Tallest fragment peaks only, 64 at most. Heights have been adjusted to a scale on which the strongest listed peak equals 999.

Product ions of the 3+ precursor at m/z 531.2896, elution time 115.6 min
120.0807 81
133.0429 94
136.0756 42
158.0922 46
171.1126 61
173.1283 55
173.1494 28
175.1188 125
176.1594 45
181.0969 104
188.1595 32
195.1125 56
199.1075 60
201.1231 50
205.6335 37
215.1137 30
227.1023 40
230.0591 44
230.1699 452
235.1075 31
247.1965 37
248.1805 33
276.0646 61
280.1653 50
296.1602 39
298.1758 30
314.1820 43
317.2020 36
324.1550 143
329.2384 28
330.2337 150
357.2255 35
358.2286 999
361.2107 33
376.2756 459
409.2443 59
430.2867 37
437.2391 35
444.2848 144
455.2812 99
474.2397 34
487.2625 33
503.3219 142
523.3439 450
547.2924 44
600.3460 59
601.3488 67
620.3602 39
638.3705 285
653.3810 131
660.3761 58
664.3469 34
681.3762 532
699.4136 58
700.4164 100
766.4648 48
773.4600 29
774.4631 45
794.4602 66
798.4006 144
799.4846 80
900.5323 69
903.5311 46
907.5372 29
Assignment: [+229.1629]-QPPELC[+57.0215]DFK[+229.1629]
Assignment confidence: 0.99
Modifications: a TMT 6/10/11-plex tag on the N-terminus, carbamidomethylation on C6 and a TMT 6/10/11-plex tag on K9 | Elemental formula: C66[13C]8H116N14[15N]2O20S | Mass error: -0.7 ppm | Share of listed intensity explained: 67% | Cleavages seen: 7 of 8 | Observed mass: 1590.847 Da | Order taken from the database: P3-E4
Ion assignments:
Imm-F	120.0807
Imm-C(cam)	133.0429
internal PP	195.1125
internal PE-CO	199.1075
internal PE	227.1023
intact tag	230.1699
internal C[+57.0215]D	276.0646
internal PPE	324.1550
a1	330.2337
b1	358.2286
y1	376.2756
internal PPEL	437.2391
b2	455.2812
y2	523.3439
y3-H2O	620.3602
y3	638.3705
a4	653.3810
b4-NH3	664.3469
b4	681.3762
a5	766.4648
b5	794.4602
y4	798.4006

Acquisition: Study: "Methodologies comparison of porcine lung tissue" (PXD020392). Derived from Sus scrofa domesticus. Peptides were generated by digestion with trypsin. Instrument: Orbitrap Fusion Lumos (fragmentation by HCD).